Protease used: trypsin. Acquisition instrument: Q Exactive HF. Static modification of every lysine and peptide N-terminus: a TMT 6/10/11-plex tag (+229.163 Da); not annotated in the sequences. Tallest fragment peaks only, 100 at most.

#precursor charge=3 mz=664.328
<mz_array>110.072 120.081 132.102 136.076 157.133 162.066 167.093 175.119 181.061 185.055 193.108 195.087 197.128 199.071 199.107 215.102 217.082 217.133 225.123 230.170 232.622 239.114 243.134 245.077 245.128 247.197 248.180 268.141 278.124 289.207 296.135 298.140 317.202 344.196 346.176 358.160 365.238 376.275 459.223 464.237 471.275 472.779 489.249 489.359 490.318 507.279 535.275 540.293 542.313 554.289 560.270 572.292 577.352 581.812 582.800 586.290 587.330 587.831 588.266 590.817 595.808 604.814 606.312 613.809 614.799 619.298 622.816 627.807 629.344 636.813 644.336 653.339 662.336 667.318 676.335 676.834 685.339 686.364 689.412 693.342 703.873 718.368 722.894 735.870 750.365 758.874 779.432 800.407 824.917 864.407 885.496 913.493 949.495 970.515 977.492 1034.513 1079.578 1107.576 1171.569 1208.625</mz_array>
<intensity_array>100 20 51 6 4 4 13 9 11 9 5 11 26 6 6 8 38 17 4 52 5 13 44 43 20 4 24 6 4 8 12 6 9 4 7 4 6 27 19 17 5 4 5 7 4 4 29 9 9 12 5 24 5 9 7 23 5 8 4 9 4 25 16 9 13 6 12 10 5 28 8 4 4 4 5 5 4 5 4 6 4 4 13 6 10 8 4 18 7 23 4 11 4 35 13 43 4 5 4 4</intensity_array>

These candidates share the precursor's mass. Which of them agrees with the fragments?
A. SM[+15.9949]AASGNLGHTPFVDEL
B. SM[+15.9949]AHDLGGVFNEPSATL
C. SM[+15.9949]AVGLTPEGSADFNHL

The answer is A.

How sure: high
Ion assignments:
132.102 y(1)
317.202 b(1)
464.237 b(2)
535.275 b(3)
606.312 b(4)
693.342 b(5)
750.365 b(6)
864.407 b(7)
977.492 b(8)
1034.513 b(9)
1171.569 b(10)
586.290 b(10)++
636.813 b(11)++
685.339 b(12)++
758.874 b(13)++
243.134 y(2)-H2O
358.160 y(3)-H2O
471.275 b(3)-CH4SO
542.313 b(4)-CH4SO
629.344 b(5)-CH4SO
686.364 b(6)-CH4SO
800.407 b(7)-CH4SO
913.493 b(8)-CH4SO
970.515 b(9)-CH4SO
1107.576 b(10)-CH4SO
1208.625 b(11)-CH4SO
627.807 b(11)-H2O++
676.335 b(12)-H2O++
289.207 a(1)
507.279 a(3)
949.495 a(8)
278.124 internal-GHT-H2O
296.135 internal-GHT
344.196 internal-PFV
346.176 internal-TPF
459.223 internal-PFVD
588.266 internal-PFVDE
110.072 immonium H
120.081 immonium F
230.170 intact tag
676.834 b(12)-H2O++ M+1